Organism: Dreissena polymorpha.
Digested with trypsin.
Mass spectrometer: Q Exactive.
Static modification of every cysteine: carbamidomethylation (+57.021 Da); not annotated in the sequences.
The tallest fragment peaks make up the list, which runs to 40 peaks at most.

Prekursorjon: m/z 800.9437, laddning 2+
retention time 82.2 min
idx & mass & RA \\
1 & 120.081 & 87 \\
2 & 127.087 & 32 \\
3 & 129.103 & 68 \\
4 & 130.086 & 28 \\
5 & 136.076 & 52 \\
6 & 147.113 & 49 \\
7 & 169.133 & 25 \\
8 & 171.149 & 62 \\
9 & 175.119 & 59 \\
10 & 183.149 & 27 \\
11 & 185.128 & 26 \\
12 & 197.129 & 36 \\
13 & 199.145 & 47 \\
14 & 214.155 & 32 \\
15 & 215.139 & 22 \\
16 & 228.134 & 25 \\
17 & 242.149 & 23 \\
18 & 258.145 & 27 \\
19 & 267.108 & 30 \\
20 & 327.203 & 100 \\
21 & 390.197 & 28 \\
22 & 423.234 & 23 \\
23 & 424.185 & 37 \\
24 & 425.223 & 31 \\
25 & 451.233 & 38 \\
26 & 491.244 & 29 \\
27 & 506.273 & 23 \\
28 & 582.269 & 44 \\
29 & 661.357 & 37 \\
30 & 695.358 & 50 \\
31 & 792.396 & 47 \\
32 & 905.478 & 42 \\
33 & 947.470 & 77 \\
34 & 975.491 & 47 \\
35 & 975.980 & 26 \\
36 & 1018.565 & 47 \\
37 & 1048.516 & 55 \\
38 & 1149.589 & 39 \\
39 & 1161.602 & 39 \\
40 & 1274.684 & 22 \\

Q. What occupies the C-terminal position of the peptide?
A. Lysine (K)

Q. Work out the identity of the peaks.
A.
m/z 147.113: y1 +K
m/z 425.223: y3 +FM
m/z 947.470: y7
m/z 1048.516: y8 +T
m/z 1161.602: y9 +L
m/z 1274.684: y10 +I
m/z 199.145: b2 +VV
m/z 327.203: b3 +Q
m/z 129.103: y1-H2O
m/z 130.086: y1-NH3
m/z 171.149: a2
m/z 424.185: int PYY
m/z 120.081: F immonium
m/z 136.076: Y immonium

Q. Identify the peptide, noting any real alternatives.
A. VVQILTPYYVFMK
Confidence: secure, 99%